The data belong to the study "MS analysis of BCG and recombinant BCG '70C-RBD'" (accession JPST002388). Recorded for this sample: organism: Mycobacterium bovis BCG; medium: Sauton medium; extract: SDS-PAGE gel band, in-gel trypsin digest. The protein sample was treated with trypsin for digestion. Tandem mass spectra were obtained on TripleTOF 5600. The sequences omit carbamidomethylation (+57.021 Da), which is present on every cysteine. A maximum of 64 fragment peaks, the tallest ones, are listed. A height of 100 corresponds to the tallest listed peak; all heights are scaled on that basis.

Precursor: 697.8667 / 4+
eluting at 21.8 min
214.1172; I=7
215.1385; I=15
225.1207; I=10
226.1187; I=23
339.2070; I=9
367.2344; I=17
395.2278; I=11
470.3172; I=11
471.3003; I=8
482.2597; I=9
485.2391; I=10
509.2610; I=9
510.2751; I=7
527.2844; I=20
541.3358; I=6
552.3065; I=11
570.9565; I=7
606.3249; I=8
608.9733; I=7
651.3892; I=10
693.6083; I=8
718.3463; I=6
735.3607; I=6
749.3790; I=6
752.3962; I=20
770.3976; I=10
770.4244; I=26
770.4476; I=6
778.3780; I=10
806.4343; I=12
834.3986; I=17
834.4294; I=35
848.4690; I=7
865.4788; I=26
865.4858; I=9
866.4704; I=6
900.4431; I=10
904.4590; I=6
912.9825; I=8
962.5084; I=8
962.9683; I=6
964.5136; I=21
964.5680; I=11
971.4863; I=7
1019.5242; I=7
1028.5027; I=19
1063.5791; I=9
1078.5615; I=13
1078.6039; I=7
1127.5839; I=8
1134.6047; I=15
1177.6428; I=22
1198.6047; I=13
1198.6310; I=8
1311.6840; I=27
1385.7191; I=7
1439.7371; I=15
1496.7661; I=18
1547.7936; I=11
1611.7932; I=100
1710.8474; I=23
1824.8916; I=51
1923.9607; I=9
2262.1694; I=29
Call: ELGLNPQIVNVN[+0.9840]GGAIAVGHPLGM[+15.9949]SGTR
Probability correct: 65%
Measured neutral mass: 2787.438 Da
Ions assigned: 834.3986 (y8); 971.4863 (y9); 1028.5027 (y10); 1127.5839 (y11); 1198.6047 (y12); 1311.6840 (y13); 1439.7371 (y15); 1496.7661 (y16); 1611.7932 (y17); 1710.8474 (y18); 570.9565 (y18 3+); 1824.8916 (y19); 912.9825 (y19 2+); 608.9733 (y19 3+); 1923.9607 (y20); 962.5084 (y20 2+); 2262.1694 (y23); 527.2844 (b5); 752.3962 (b7); 865.4788 (b8); 964.5680 (b9); 1078.6039 (b10); 1177.6428 (b11); 770.4244 (y8-CH4SO); 1063.5791 (y11-CH4SO); 1134.6047 (y12-CH4SO); 1547.7936 (y17-CH4SO); 904.4590 (y19-NH3 2+); 225.1207 (b2-H2O); 395.2278 (b4-H2O); 509.2610 (b5-H2O); 510.2751 (b5-NH3); 606.3249 (b6-H2O); 735.3607 (b7-NH3); 848.4690 (b8-NH3); 215.1385 (a2); 693.6083 (parent-NH3 4+); 214.1172 (int(VN)); 226.1187 (int(PQ)); 339.2070 (int(PQI)); 552.3065 (int(PQIVN)); 651.3892 (int(PQIVNV)); 866.4704 (b8 isotope)